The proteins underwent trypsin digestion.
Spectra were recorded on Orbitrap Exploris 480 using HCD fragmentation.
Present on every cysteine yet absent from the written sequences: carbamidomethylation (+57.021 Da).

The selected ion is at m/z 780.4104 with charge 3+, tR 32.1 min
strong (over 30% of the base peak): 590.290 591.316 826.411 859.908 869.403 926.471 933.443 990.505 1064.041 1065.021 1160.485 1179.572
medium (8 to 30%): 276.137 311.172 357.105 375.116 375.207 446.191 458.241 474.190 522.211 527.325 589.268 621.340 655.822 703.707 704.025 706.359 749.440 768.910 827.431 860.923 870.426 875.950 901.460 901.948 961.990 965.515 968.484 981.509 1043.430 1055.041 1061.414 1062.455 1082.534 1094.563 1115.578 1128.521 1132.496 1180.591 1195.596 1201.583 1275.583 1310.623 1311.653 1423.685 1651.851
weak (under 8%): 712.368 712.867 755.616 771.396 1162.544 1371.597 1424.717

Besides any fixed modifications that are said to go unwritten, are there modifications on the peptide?
No modifications to list.

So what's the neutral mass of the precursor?
2338.209 Da. Working: subtract the proton mass 1.00728 from the m/z, then multiply by 3.

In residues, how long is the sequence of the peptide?
Residues: 21.

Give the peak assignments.
621.340 [y5]; 311.172 [y5(2+)]; 749.440 [y6 +K]; 965.515 [y8 +TD]; 1094.563 [y9 +E]; 1195.596 [y10 +T]; 1310.623 [y11 +D]; 655.822 [y11(2+)]; 1423.685 [y12 +L]; 712.368 [y12(2+)]; 768.910 [y13(2+) +L]; 1651.851 [y14 +D]; 826.411 [y14(2+)]; 875.950 [y15(2+) +V]; 926.471 [y16(2+) +T]; 961.990 [y17(2+) +A]; 990.505 [y18(2+) +G]; 1064.041 [y19(2+) +F]; 981.509 [y18-H2O(2+)]; 1055.041 [y19-H2O(2+)]; 276.137 [internal FGA]; 712.867 [y12(2+) iso1]

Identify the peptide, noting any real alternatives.
VIFGATVDLLDTETDKPVSYR (prob. 99%)

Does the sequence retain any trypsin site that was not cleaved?
No.